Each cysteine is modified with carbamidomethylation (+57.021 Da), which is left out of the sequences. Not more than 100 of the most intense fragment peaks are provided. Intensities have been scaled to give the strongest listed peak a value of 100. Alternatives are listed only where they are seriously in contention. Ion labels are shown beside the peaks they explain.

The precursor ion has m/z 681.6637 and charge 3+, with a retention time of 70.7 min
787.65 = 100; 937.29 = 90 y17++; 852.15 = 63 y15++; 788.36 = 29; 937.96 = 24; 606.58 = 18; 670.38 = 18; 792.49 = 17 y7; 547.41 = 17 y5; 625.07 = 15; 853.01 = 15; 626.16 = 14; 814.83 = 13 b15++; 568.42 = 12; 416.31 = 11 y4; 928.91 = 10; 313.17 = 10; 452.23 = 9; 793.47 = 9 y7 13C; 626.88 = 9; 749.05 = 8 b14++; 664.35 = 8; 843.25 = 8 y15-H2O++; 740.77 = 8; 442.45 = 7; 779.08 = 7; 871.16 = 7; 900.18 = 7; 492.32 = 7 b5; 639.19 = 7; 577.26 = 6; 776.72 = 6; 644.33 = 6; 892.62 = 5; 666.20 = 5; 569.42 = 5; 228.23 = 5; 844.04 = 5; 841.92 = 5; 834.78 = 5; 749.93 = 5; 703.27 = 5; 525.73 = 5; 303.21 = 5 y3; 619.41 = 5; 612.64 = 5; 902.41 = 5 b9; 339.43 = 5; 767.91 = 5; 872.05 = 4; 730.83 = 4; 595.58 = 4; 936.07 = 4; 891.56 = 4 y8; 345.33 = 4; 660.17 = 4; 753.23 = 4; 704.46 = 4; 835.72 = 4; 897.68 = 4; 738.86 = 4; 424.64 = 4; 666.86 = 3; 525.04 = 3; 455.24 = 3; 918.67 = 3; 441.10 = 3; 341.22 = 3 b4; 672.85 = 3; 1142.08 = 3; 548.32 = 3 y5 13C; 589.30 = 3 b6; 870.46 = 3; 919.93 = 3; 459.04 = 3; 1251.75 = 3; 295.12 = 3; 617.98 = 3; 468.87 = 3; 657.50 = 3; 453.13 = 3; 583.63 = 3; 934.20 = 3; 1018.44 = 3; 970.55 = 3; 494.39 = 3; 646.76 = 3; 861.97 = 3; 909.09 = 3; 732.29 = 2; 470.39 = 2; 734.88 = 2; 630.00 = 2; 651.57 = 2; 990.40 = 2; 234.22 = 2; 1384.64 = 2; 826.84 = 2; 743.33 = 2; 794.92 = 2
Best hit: GLGLEPNAQSYVNMMLGAR, carrying a sodium ion in place of a proton (+21.982 Da) at an undetermined site
Assignment confidence: 90%
Source protein: Mitochondrial RNA binding complex 1 subunit (Tb10.70.7960, Q38CK0)
Precursor neutral mass: 2041.969 Da

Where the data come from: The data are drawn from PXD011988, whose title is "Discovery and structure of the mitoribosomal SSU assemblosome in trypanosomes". The sample under study is from Trypanosoma brucei brucei TREU927. The digesting enzyme was trypsin. Recorded on LTQ Orbitrap Elite. Fragment tolerance: 0.5 m/z.